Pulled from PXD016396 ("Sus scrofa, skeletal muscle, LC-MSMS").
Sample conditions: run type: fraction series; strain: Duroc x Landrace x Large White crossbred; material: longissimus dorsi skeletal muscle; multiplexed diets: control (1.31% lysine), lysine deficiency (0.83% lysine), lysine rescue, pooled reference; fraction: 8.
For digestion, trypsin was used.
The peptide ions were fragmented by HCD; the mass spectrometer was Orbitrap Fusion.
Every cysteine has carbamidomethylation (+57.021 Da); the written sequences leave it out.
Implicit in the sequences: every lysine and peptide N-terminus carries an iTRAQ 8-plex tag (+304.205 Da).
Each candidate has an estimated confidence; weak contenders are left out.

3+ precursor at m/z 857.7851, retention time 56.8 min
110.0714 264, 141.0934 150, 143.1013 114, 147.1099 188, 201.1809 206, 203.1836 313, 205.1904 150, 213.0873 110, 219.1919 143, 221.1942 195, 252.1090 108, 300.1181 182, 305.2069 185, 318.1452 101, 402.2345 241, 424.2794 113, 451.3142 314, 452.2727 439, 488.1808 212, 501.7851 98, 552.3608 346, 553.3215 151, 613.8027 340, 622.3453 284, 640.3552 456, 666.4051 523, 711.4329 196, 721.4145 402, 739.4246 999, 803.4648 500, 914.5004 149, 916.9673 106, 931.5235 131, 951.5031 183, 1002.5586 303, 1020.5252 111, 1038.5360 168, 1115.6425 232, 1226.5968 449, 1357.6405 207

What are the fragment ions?
mz,ion
451.3142,y1 +K
552.3608,y2 +T
666.4051,y3 +N
803.4648,y4 +H
402.2345,y4(2+)
931.5235,y5 +Q
1002.5586,y6 +A
501.7851,y6(2+)
1115.6425,y7 +L
916.9673,y14(2+)
452.2727,b1 +F
553.3215,b2 +T
640.3552,b3 +S
739.4246,b4 +V
951.5031,b6 +PD
1038.5360,b7 +S
1226.5968,b9 +MG
1357.6405,b10 +M
914.5004,y5-NH3
622.3453,b3-H2O
721.4145,b4-H2O
1020.5252,b7-H2O
424.2794,a1
711.4329,a4
213.0873,internal PD
252.1090,internal HN
300.1181,internal PDS
488.1808,internal PDSMG
110.0714,imm(H)

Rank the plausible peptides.
#1 FTSVPDSMGMVLAQHNTK	high, 99%

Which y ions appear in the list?
y1, y2, y3, y4, y5, y6, y7 and y14.

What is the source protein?
Nebulin isoform 3 (A0A481BBQ7), residues 1452 to 1469; number of other genes with the same peptide: 40.

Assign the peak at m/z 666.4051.
For m/z 666.4051, the assignment is y3: the last 3 residues (NTK), charge 1+.

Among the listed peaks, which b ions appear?
b1, b2, b3, b4, b6, b7, b9 and b10.